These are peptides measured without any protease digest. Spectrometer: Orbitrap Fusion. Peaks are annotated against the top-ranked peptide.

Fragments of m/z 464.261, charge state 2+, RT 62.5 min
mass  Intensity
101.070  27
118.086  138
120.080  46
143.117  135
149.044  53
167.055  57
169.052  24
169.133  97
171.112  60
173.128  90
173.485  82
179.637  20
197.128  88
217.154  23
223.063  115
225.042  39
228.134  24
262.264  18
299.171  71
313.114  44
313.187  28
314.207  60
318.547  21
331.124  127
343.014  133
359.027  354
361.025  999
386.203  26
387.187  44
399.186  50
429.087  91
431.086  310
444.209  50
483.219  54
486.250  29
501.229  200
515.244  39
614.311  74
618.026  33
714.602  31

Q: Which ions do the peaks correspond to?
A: y1 +V (118.086), y2 +V (217.154), y3 +P (314.207), b2 +AV (171.112), b3 +Q (299.171), b4 +S (386.203), b5 +D (501.229), b6 +I (614.311), b5-H2O (483.219), a2 (143.117), internal QSD-H2O (313.114), internal QSD (331.124), internal QSDI (444.209), imm(Q) (101.070)

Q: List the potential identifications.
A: AVQSDIPVV (very strong, 98%)

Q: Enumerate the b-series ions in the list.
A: b2, b3, b4, b5 and b6.